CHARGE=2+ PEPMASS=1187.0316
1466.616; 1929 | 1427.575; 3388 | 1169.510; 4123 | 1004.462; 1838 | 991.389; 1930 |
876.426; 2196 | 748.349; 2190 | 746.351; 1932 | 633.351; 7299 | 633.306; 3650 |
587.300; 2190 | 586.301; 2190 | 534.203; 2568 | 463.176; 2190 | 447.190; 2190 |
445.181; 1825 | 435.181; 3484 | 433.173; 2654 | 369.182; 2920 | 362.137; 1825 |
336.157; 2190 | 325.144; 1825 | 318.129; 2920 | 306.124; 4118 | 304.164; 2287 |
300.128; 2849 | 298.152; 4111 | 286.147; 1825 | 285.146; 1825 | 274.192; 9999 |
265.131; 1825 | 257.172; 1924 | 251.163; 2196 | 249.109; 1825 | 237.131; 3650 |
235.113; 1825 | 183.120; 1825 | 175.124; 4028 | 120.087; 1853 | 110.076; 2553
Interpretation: ISETYAIEQNGYQAGDLMDVR
Reliability: high, 90%
Alternatives: nothing close
Modifications: none
Calculated mass: 2372.0954 Da
Precursor mass error: -19.7 ppm
Bond coverage: 7 of 20
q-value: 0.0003
Protein: Flagellar hook protein FlgE (flgE, P50610)
Protein positions: 587-607
Protein's organism: Helicobacter pylori
Interpreted peaks: y1 (175.124), b2-H2O (183.120), y2 (274.192), internal QNG (300.128), internal SET (318.129), internal TYA (336.157), y5 (633.351), y6 (748.349), y8 (876.426), y9 (1004.462), y13 (1466.616)

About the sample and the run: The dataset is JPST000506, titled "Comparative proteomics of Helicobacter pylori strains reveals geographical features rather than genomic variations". Experimental condition: organism: Helicobacter pylori. Peptides were generated by digestion with trypsin.